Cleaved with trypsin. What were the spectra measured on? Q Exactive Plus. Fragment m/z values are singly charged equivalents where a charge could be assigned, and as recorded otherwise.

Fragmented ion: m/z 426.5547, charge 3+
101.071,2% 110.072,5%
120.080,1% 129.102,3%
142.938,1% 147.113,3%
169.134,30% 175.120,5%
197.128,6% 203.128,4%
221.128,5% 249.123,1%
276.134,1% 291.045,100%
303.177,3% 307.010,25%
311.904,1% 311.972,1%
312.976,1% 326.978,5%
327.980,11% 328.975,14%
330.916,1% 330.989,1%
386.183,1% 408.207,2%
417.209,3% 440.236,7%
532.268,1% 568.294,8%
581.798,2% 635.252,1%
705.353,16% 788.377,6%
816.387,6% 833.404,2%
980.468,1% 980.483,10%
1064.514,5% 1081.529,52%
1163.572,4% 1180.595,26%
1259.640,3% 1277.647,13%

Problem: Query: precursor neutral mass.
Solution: 1276.642 Da, calculated as (m/z − 1.00728) × 3.

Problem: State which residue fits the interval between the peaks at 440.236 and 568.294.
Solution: Gap: 128.058 | Match: glutamine (Q) | Residue mass: 128.059

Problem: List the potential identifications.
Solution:
* PVTFQHQHQR	very strong, 99%

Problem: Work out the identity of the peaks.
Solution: 101.071 is imm Q; 110.072 is imm H; 120.080 is imm F; 169.134 is a2+; 175.120 is y1+; 197.128 is b2+; 221.128 is internal TF-CO; 249.123 is internal TF; 276.134 is y4-NH3++; 303.177 is y2+; 417.209 is y6++; 440.236 is y3+; 568.294 is y4+; 581.798 is y9-H2O++; 705.353 is y5+; 816.387 is y6-NH3+; 833.404 is y6+; 980.483 is y7+; 1081.529 is y8+; 1163.572 is y9-NH3+; 1180.595 is y9+; 1277.647 is parent+